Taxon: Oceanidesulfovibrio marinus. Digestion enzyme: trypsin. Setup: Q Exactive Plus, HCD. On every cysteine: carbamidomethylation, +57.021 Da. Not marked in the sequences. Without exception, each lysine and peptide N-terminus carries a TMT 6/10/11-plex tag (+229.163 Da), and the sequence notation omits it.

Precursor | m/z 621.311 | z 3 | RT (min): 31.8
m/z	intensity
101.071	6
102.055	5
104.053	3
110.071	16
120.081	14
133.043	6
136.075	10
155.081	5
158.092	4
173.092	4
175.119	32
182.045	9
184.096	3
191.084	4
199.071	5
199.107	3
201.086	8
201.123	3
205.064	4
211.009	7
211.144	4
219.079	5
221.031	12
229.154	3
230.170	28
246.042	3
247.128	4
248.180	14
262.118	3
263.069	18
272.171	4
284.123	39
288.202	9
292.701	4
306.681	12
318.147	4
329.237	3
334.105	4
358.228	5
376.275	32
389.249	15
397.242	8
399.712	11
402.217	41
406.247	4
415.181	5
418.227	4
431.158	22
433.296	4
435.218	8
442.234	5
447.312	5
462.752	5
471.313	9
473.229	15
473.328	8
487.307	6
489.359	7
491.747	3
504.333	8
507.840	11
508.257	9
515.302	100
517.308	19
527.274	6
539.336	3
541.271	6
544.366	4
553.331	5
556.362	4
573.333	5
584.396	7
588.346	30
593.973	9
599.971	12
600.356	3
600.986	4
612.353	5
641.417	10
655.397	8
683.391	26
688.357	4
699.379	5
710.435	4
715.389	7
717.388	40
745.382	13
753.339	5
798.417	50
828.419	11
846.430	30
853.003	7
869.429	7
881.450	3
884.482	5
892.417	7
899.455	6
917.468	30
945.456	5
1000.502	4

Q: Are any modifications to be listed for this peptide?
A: Affirmative: oxidation on M7.

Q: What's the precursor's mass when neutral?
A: 1860.911 Da, the result of (m/z minus 1.00728) times 3.

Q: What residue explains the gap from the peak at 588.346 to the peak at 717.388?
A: Observed 129.042, residue mass 129.043, matched to glutamate (E).

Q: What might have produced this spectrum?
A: GDIPADM(ox)AEEAQTLR - near certain, 99%

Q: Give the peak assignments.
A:
- 175.119: y1
- 288.202: y2
- 389.249: y3
- 517.308: y4
- 588.346: y5
- 717.388: y6
- 846.430: y7
- 917.468: y8
- 402.217: b2
- 515.302: b3
- 612.353: b4
- 683.391: b5
- 798.417: b6
- 945.456: b7
- 158.092: y1-NH3
- 699.379: y6-H2O
- 828.419: y7-H2O
- 899.455: y8-H2O
- 1000.502: y9-CH4SO
- 881.450: b7-CH4SO
- 487.307: a3
- 655.397: a5
- 173.092: internal AE-CO
- 191.084: internal M(ox)A-CO
- 201.086: internal AE
- 211.144: internal IP
- 219.079: internal M(ox)A
- 263.069: internal DM(ox)
- 284.123: internal PAD
- 334.105: internal ADM(ox)
- 431.158: internal PADM(ox)
- 101.071: Q immonium
- 102.055: E immonium
- 104.053: M immonium
- 230.170: whole tag

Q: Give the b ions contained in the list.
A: b2, b3, b4, b5, b6 and b7.

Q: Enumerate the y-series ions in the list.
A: y1, y2, y3, y4, y5, y6, y7 and y8.

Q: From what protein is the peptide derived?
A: Elongation factor G (fusA, A0A6P1ZPD8), residues 193 to 207.